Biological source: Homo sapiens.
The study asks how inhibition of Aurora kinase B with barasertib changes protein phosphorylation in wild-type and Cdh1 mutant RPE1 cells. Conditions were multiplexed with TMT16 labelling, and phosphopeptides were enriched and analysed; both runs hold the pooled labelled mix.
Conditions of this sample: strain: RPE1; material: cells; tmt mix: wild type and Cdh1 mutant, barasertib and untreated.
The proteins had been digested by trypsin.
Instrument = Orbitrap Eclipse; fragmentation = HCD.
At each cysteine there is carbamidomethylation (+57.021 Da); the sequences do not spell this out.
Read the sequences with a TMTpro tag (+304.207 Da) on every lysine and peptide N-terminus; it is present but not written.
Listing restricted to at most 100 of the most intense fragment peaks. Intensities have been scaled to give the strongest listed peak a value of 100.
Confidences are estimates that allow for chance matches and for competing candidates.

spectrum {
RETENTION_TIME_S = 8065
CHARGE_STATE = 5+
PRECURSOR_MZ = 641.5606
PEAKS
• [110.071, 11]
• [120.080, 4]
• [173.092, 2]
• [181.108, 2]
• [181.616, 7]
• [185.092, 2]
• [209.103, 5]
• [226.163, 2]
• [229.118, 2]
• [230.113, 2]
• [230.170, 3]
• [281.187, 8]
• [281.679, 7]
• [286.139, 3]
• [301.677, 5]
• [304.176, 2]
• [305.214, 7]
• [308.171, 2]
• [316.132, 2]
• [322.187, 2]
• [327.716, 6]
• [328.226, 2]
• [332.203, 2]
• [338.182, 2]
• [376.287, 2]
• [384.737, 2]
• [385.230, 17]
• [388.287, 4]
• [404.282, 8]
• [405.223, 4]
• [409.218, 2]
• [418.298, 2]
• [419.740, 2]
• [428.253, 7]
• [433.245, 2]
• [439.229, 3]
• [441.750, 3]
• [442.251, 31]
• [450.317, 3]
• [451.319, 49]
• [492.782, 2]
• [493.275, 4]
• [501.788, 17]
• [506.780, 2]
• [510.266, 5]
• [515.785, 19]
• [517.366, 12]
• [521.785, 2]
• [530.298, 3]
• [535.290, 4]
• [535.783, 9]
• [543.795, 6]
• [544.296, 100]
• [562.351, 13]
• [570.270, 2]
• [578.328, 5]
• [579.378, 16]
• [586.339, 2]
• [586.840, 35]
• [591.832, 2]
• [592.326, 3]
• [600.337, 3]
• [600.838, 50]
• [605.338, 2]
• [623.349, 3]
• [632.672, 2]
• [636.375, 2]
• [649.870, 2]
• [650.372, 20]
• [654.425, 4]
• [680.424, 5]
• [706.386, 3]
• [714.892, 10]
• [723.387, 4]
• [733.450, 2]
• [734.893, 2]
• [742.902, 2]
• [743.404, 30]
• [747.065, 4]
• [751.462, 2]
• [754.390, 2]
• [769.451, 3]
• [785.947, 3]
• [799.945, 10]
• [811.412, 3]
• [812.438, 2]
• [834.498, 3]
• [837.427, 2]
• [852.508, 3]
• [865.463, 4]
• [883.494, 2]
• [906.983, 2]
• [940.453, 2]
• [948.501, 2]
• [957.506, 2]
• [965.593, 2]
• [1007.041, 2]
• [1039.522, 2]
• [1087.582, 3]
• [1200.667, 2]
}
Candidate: VIHDNFGIVEGLMTTVHAITATQK
Chance of being right: 0.99
Mods: only the fixed ones
Theoretical neutral mass: 3202.7669 Da
Share of listed intensity explained: 75%
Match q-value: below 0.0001
Order not shown by the fragments: T14-H17
Assigned peaks:
m/z 110.071: Imm-H
m/z 120.080: Imm-F
m/z 173.092: int(TA)
m/z 181.108: int(HA-CO)
m/z 209.103: int(HA)
m/z 226.163: y1^2
m/z 229.118: int(VE)
m/z 230.113: int(TQ)
m/z 281.679: y2-NH3^2
m/z 286.139: int(VEG)
m/z 305.214: cleaved tag
m/z 308.171: int(VHA)
m/z 322.187: int(HAI)
m/z 327.716: b3^2
m/z 332.203: y3-NH3^2
m/z 338.182: int(TVH)
m/z 376.287: a1
m/z 385.230: b4^2
m/z 404.282: b1
m/z 409.218: int(TVHA)
m/z 433.245: b5-H2O^2
m/z 439.229: int(TTVH)
m/z 442.251: b5^2
m/z 451.319: y1
m/z 506.780: b6-H2O^2
m/z 515.785: b6^2
m/z 517.366: b2
m/z 535.290: b7-H2O^2
m/z 535.783: b7-NH3^2
m/z 544.296: b7^2
m/z 562.351: y2-NH3
m/z 579.378: y2
m/z 591.832: b8-H2O^2
m/z 592.326: b8-NH3^2
m/z 600.838: b8^2
m/z 650.372: b9^2
m/z 654.425: b3
m/z 680.424: y3
m/z 706.386: b10-NH3^2
m/z 714.892: b10^2
m/z 723.387: b17^3
m/z 733.450: y4-H2O
m/z 734.893: b11-NH3^2
m/z 743.404: b11^2
m/z 747.065: b18^3
m/z 751.462: y4
m/z 769.451: b4
m/z 799.945: b12^2
m/z 834.498: y5-H2O
m/z 852.508: y5
m/z 865.463: b13^2
m/z 883.494: b5
m/z 906.983: b14-H2O^2
m/z 957.506: b15-H2O^2
m/z 965.593: y6
m/z 1007.041: b16-H2O^2
m/z 1087.582: b7
m/z 1200.667: b8